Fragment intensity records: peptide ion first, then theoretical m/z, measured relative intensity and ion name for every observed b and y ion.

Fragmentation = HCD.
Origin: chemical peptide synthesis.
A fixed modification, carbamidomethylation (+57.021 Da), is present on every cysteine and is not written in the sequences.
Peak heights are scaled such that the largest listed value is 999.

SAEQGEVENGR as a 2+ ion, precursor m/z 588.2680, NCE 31
1017.460; 140 y_9
888.417; 368 y_8
760.358; 999 y_7
703.337; 168 y_6
602.242; 18 b_6
574.294; 423 y_5
509.233; 6 y_9++
475.226; 391 y_4
473.199; 21 b_5
444.712; 45 y_8++
416.178; 33 b_4
346.183; 206 y_3
288.119; 155 b_3
287.651; 4 y_5++
232.140; 74 y_2
175.119; 49 y_1
159.076; 357 b_2

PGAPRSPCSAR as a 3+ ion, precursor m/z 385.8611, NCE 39
677.304; 274 y_6
590.271; 329 y_5
529.762; 999 y_10++
501.251; 142 y_9++
465.732; 235 y_8++
333.188; 104 y_3
226.119; 83 b_3
175.119; 546 y_1
155.081; 220 b_2

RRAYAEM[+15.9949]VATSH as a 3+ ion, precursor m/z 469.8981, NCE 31
747.390; 9 b_6
661.297; 20 y_6
626.809; 235 b_11++
583.293; 178 b_10++
532.769; 136 b_9++
514.262; 45 y_5
497.250; 75 b_8++
447.716; 89 b_7++
415.194; 76 y_4
374.198; 125 b_6++
344.156; 57 y_3
313.210; 7 b_2
309.677; 13 b_5++
274.159; 9 b_4++
243.109; 200 y_2
192.627; 10 b_3++
157.108; 18 b_2++
156.077; 999 y_1

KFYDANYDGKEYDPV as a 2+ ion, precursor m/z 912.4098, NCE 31
1609.681; 104 b_13
1202.548; 56 b_10
1085.479; 43 y_9
1074.453; 51 b_9
1017.431; 107 b_8
922.415; 55 y_8
902.404; 45 b_7
805.344; 96 b_13++
747.830; 58 b_12++
739.341; 54 b_6
666.299; 50 b_11++
625.298; 81 b_5
554.261; 70 b_4
330.166; 118 y_3
276.171; 98 b_2
215.139; 999 y_2

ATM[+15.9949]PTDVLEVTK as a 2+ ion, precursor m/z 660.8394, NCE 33
1148.587; 21 y_10
1001.551; 999 y_9
904.499; 130 y_8
803.451; 108 y_7
688.424; 98 y_6
589.356; 167 y_5
574.797; 58 y_10++
501.279; 111 y_9++
476.271; 137 y_4
347.229; 105 y_3
320.127; 60 b_3
248.160; 177 y_2
173.092; 56 b_2
147.113; 85 y_1

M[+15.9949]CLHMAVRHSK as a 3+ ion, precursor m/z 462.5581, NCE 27
828.451; 237 y_7
697.410; 182 y_6
626.373; 135 y_5
619.816; 958 y_10++
576.765; 132 b_9++
558.216; 228 b_4
539.801; 966 y_9++
483.259; 999 y_8++
414.729; 294 y_7++
371.204; 121 y_3
308.073; 233 b_2
234.145; 123 y_2
147.113; 191 y_1

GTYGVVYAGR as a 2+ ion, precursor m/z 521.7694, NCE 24
884.462; 149 y_8
868.420; 1 b_9
811.398; 4 b_8
740.361; 7 b_7
721.399; 526 y_7
664.378; 204 y_6
577.298; 41 b_6
565.309; 999 y_5
493.259; 10 y_9++
478.230; 136 b_5
466.241; 536 y_4
442.735; 308 y_8++
379.161; 151 b_4
361.203; 2 y_7++
332.692; 22 y_6++
322.140; 26 b_3
303.178; 116 y_3
283.158; 10 y_5++
232.140; 58 y_2
175.119; 12 y_1
159.076; 88 b_2

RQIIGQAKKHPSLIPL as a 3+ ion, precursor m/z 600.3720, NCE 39
1160.701; 23 b_10
1023.642; 49 b_9
895.547; 68 b_8
785.981; 46 b_14++
767.452; 51 b_7
729.439; 61 b_13++
696.415; 42 b_6
672.897; 20 b_12++
629.381; 20 b_11++
580.854; 33 b_10++
568.357; 38 b_5
512.325; 31 b_9++
511.335; 46 b_4
398.251; 69 b_3
342.239; 12 y_3
285.167; 29 b_2
284.682; 8 b_5++
256.171; 6 b_4++
229.155; 999 y_2
132.102; 42 y_1

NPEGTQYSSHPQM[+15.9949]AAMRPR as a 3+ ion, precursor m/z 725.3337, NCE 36
1073.534; 352 y_9
981.949; 340 y_17++
917.428; 566 y_16++
888.917; 291 y_15++
838.393; 319 y_14++
774.364; 637 y_13++
692.832; 685 y_12++
537.271; 632 y_9++
341.146; 234 b_3
272.172; 469 y_2
212.103; 999 b_2
175.119; 245 y_1

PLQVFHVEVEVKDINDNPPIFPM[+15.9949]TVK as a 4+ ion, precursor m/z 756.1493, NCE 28
1277.689; 150 b_11
1178.620; 127 b_10
1049.578; 182 b_9
1045.575; 439 y_9
989.007; 370 b_17++
975.512; 111 y_25+++
950.509; 249 b_8
948.522; 773 y_8
931.986; 226 b_16++
892.456; 50 b_23+++
874.473; 73 b_15++
872.951; 44 y_15++
851.470; 141 y_7
843.444; 79 b_22+++
821.467; 96 b_7
817.451; 99 b_14++
760.909; 114 b_13++
751.390; 56 y_13++
738.385; 355 y_6
734.377; 62 y_19+++
724.376; 107 b_19+++
722.398; 122 b_6
703.396; 77 b_12++
659.674; 67 b_17+++
639.348; 128 b_11++
621.660; 235 b_16+++
591.317; 357 y_5
589.814; 100 b_10++
585.340; 39 b_5
583.317; 51 b_15+++
525.293; 81 b_9++
523.291; 999 y_9++
475.758; 109 b_8++
474.765; 146 y_8++
438.271; 74 b_4
411.237; 44 b_7++
361.703; 54 b_6++
339.203; 183 b_3
296.162; 41 y_5++
246.181; 86 y_2
211.144; 341 b_2
147.113; 243 y_1